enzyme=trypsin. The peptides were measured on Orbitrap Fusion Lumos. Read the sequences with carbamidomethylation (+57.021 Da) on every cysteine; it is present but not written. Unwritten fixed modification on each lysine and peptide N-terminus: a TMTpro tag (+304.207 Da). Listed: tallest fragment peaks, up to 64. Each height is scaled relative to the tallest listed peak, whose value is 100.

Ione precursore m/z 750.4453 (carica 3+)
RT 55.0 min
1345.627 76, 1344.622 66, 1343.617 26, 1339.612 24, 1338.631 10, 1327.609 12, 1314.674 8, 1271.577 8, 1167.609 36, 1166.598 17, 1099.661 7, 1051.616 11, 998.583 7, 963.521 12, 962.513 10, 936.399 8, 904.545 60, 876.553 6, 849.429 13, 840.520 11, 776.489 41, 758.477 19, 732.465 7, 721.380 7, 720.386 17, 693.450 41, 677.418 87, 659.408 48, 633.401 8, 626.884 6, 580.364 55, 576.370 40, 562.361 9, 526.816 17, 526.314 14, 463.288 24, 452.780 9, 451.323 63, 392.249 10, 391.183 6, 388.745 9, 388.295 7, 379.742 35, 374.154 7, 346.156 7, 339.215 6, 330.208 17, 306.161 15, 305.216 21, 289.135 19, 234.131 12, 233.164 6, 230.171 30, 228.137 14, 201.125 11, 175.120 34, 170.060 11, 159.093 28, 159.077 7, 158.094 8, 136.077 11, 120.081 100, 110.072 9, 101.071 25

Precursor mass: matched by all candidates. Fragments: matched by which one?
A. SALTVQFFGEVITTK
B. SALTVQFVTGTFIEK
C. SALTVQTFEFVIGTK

B, i.e. SALTVQFVTGTFIEK. The b and y ion matches total 9 for A, 12 for B and 7 for C.

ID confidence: 99%
Fragment assignments:
- 101.071: immonium Q
- 120.081: immonium F
- 159.077: internal TG
- 201.125: internal TV
- 228.137: internal VQ
- 305.216: whole tag
- 392.249: b1
- 451.323: y1
- 463.288: b2
- 562.361: y2-H2O
- 576.370: b3
- 580.364: y2
- 659.408: b4-H2O
- 677.418: b4
- 693.450: y3
- 758.477: b5-H2O
- 776.489: b5
- 840.520: y4
- 876.553: a6
- 904.545: b6
- 998.583: y6
- 1051.616: b7